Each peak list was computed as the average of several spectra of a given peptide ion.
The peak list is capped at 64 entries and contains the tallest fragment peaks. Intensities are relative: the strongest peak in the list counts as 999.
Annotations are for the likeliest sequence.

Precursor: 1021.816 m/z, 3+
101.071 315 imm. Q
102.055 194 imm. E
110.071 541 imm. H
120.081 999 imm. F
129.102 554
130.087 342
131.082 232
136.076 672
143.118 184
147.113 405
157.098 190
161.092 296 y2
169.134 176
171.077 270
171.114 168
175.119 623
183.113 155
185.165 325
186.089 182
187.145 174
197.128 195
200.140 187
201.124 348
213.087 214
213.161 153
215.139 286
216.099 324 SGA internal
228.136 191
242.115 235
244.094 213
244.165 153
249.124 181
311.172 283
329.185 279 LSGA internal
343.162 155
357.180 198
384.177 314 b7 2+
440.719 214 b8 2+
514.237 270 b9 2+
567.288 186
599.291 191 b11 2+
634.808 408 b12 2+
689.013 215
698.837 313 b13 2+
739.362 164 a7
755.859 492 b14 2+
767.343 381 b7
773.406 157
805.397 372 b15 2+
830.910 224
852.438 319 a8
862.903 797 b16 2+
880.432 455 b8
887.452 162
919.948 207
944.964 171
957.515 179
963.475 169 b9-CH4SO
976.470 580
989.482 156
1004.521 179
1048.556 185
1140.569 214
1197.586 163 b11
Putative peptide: REAEGSHIM(+15.99)LGAQNVDLN(+0.98)LSGAFTGETSAA
How sure: very likely, 90%
Modifications: oxidation on M9 and deamidation on N18
Calculated monoisotopic mass: 3062.4251 Da
Taxon: Escherichia coli
Order not fixed by the main ion series: R1-H7, L10-G11, L17-S28

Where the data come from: The sample was obtained from Escherichia coli. The peptide ions were fragmented by HCD.